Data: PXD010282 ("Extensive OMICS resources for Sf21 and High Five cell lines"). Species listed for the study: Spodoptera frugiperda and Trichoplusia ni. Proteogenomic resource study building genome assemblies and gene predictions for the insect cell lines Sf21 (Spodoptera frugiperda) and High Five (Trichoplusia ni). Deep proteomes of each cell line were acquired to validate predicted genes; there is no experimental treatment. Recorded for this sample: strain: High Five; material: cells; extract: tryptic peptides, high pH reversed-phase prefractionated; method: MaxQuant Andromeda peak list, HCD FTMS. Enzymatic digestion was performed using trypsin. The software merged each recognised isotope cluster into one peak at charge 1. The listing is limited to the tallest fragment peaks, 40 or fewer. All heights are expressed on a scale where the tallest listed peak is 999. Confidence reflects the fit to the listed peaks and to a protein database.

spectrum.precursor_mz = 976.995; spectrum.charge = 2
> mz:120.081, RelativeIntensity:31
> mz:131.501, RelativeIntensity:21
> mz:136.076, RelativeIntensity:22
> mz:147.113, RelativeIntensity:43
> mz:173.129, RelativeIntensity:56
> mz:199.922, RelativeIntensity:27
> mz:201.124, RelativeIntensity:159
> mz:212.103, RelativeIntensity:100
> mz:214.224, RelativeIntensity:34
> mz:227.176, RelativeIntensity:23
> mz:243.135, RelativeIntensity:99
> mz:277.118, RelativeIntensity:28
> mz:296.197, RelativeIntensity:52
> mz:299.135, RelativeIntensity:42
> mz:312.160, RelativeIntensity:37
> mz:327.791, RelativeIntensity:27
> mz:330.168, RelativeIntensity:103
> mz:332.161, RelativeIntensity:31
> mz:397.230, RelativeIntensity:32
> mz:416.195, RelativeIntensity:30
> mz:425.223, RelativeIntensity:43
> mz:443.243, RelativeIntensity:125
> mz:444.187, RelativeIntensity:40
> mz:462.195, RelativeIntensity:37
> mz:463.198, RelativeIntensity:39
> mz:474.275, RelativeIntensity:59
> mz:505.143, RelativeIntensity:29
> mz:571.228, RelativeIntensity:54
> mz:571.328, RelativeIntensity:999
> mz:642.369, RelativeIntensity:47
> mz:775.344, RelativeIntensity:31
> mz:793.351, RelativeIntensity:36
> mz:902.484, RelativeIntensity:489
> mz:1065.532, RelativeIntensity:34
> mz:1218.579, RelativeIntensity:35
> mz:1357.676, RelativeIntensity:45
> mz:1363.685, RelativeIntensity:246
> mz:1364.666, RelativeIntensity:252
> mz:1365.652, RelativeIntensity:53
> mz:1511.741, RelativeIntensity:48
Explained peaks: y1+ at 147.113 | y4+ at 474.275 | y5+ at 571.328 | y6+ at 642.369 | y8+ at 902.484 | y9+ at 1065.532 | y12+ at 1363.685 | b2+ at 201.124 | b4+ at 443.243 | b3-H2O+ at 296.197 | b12-H2O+ at 1364.666 | b12-NH3+ at 1365.652 | a2+ at 173.129 | internal-PN at 212.103 | internal-LE at 243.135 | internal-EF at 277.118 | internal-PNS at 299.135 | internal-SLE at 330.168 | internal-PYA at 332.161 | internal-PPMV at 425.223 | imm F at 120.081 | imm Y at 136.076
Call: LSLEFPNSYPYAPPMVK
Reliability: 99%
Mods: none | Calculated monoisotopic mass: 1951.9754 Da | Precursor neutral mass: 1951.975 Da